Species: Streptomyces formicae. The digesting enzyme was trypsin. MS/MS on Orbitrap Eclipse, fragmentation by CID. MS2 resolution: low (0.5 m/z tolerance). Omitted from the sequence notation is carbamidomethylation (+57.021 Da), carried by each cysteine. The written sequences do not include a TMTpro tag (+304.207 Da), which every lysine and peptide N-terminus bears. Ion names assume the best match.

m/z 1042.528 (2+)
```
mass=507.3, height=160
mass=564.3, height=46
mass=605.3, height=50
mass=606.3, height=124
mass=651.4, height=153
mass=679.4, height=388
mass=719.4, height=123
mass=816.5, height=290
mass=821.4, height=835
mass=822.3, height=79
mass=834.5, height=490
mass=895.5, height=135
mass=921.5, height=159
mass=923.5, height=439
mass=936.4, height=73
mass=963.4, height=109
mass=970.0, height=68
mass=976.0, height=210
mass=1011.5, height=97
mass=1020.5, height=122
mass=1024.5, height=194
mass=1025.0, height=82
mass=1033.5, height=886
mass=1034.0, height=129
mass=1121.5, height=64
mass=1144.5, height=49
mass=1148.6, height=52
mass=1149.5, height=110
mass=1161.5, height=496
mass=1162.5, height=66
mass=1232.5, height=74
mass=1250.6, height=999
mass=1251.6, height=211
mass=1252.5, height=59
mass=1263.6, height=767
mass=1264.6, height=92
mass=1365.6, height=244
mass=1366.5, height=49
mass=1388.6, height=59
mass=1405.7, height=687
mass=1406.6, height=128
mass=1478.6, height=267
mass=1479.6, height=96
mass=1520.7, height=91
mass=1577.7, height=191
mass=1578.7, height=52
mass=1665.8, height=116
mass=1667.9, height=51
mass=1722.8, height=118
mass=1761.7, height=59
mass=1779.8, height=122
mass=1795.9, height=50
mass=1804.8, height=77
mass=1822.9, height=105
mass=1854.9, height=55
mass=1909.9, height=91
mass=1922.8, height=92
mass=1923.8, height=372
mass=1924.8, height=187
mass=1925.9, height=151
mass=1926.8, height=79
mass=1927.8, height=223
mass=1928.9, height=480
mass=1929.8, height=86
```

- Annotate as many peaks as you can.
  564.3: y4, 821.4: y7 +GTV, 936.4: y8 +D, 1161.5: y10 +PQ, 1405.7: y12 +PF, 1665.8: y14 +PY, 1722.8: y15 +G, 679.4: b4, 923.5: b6 +PF, 1020.5: b7 +P, 1148.6: b8 +Q, 1263.6: b9 +D, 1520.7: b12 +GTV, 1667.9: b13 +F, 1795.9: b14 +Q, 1909.9: b15 +N, 1144.5: y10-NH3, 1388.6: y12-NH3, 651.4: a4, 895.5: a6, 1033.5: p-H2O++, 822.3: y7 isotope, 1162.5: y10 isotope, 1264.6: b9 isotope, 1406.6: y12 isotope

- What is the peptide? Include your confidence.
    GGPYPFPQDGTVFQNR, 0.99

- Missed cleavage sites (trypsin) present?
  No, none.

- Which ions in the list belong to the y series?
  y4, y7, y8, y10, y12, y14 and y15.